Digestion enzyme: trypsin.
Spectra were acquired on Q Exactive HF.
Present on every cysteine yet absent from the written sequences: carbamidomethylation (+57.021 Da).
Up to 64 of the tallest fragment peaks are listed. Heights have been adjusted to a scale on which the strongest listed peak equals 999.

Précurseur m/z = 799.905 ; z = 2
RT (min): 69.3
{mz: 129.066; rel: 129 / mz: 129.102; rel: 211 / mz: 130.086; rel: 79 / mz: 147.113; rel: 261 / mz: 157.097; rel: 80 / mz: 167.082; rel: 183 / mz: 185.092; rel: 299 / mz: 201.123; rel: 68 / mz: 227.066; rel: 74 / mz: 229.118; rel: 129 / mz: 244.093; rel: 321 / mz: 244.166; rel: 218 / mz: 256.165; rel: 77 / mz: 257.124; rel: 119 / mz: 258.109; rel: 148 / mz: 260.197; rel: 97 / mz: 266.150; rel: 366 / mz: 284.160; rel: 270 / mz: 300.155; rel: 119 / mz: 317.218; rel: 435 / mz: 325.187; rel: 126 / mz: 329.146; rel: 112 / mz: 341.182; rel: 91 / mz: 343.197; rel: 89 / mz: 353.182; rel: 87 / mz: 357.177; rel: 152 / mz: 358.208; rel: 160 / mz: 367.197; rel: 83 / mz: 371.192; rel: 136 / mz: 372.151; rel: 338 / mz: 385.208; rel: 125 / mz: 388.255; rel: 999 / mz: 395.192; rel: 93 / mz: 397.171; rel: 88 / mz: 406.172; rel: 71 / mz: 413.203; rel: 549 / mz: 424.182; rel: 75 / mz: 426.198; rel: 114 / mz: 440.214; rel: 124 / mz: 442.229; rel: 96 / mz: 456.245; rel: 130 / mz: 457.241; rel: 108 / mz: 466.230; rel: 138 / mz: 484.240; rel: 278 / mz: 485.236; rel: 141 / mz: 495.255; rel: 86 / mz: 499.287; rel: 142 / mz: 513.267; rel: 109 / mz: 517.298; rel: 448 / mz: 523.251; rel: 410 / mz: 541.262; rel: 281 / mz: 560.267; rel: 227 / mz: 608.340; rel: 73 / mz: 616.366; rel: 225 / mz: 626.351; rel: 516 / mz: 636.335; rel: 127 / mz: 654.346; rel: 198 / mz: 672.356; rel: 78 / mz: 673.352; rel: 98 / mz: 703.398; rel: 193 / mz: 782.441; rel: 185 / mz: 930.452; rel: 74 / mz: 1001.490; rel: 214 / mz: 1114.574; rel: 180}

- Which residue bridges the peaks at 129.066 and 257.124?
  Measured gap 128.058 versus residue mass 128.059: a match to glutamine (Q).

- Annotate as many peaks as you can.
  {"147.113": "y_1 +K", "244.166": "y_2 +P", "358.208": "y_3 +N", "560.267": "y_5 +SD", "673.352": "y_6 +I", "930.452": "y_8 +EQ", "1001.490": "y_9 +A", "1114.574": "y_10 +I", "129.066": "b_2 +GA", "257.124": "b_3 +Q", "372.151": "b_4 +D", "485.236": "b_5 +I", "129.102": "y_1-H2O", "130.086": "y_1-NH3", "341.182": "y_3-NH3", "457.241": "a_5"}

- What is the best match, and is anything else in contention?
  GAQDIIAEQISDNPK
Confidence in the match: confident, 99%

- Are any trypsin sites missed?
  No site was missed.

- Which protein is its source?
  RNA-binding transcriptional accessory protein (AS572_13410, A0AAP7YS78), residues 159 to 173; the same sequence is also encoded elsewhere (other genes: 15).

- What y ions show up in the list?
  y1, y2, y3, y5, y6, y8, y9 and y10.